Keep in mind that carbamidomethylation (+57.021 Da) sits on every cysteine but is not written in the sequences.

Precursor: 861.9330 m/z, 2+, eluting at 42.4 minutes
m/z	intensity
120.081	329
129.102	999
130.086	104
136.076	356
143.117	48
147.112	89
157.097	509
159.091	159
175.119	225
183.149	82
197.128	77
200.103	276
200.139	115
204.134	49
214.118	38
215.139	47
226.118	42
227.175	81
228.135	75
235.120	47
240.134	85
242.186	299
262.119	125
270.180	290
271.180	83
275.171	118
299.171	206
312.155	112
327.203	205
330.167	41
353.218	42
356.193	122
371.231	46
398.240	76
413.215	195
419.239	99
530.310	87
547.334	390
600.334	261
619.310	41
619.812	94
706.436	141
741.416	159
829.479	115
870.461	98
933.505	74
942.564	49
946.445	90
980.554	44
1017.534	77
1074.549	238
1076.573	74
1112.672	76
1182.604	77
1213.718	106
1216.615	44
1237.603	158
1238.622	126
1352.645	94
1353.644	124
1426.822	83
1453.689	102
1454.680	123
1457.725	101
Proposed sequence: (carb)-ILTDYGFEGHPFRK
ID confidence: almost certain, 99%
Competing matches: none found
Mods: carbamylation on the N-terminus
Calculated monoisotopic mass: 1721.8526 Da
Bond coverage: 10 of 13
Protein: NADH dehydrogenase [ubiquinone] iron-sulfur protein 3, mitochondrial (NDUFS3, O75489)
Position in protein: 187-200
Observed mass: 1721.851 Da
Residues the ladder does not order: G9-H10, P11-R13
Fragment annotation: [(120.081, "Imm-F"), (129.102, "a1"), (130.086, "y1-NH3"), (136.076, "Imm-Y"), (147.112, "y1"), (157.097, "b1"), (197.128, "LT-H2O internal"), (215.139, "LT internal"), (235.120, "HP internal"), (242.186, "a2"), (270.180, "b2"), (312.155, "LTD-H2O internal"), (330.167, "LTD internal"), (353.218, "b3-H2O"), (371.231, "b3"), (530.310, "y4-NH3"), (547.334, "y4"), (619.310, "y10²⁺"), (741.416, "y6"), (870.461, "y7"), (1017.534, "y8"), (1074.549, "y9"), (1237.603, "y10"), (1352.645, "y11"), (1353.644, "y11 isotope"), (1453.689, "y12"), (1454.680, "y12 isotope")]

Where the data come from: Organism(s): Homo sapiens. Conditions of this sample: material: lung tissue; clinical group: lung squamous cell carcinoma tumor; method: label-free LC-MS/MS, Q Exactive, basic reversed-phase fractionation; fraction: bRPLC fraction 07. The digest was prepared with trypsin. Fragmentation method: HCD.